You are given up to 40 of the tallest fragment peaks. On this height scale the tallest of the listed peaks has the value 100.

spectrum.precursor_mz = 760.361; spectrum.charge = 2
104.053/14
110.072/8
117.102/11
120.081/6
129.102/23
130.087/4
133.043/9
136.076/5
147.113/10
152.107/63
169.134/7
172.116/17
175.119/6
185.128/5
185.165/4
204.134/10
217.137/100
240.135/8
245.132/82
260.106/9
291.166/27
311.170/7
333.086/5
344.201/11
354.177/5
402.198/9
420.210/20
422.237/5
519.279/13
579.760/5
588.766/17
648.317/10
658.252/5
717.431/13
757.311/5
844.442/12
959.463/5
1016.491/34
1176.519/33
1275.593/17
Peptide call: MLVC[+57.0215]GDK[+68.0262]EVESGK [90%]
Elemental formula: C63H106N16O23S2
Calculated monoisotopic mass: 1518.7058 Da
Cleavages seen: 11 of 12
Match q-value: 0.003
Protein: Threonine--tRNA ligase (thrS, Q8XE27)
Location: 593-605
Organism: Escherichia coli
Peptide ends: one end was not made by the enzyme
Residues whose order the peaks leave open: M1-L2
Fragment matches:
m/z 217.14: a2
m/z 245.13: b2
m/z 1016.49: y9
m/z 1176.52: y10
m/z 291.17: y3
m/z 129.10: y1-H2O
m/z 420.21: y4
m/z 588.77: y10++
m/z 1275.59: y11
m/z 104.05: imm. M
m/z 519.28: y5
m/z 844.44: y7
m/z 344.20: b3
m/z 204.13: y2
m/z 147.11: y1
m/z 648.32: y6
m/z 260.11: VC[+57.0215] internal
m/z 402.20: y4-H2O
m/z 133.04: imm. C(cam)
m/z 959.46: y8
m/z 579.76: y10-H2O++
m/z 333.09: C[+57.0215]GD internal
m/z 130.09: y1-NH3

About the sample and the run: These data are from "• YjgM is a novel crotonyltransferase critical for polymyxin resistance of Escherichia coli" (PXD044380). The sample was obtained from Escherichia coli. Conditions of this sample: material: whole-cell protein; genotype: wild type; extract: crotonyl-lysine peptide enrichment. Enzyme: trypsin. Acquired on Q Exactive with HCD.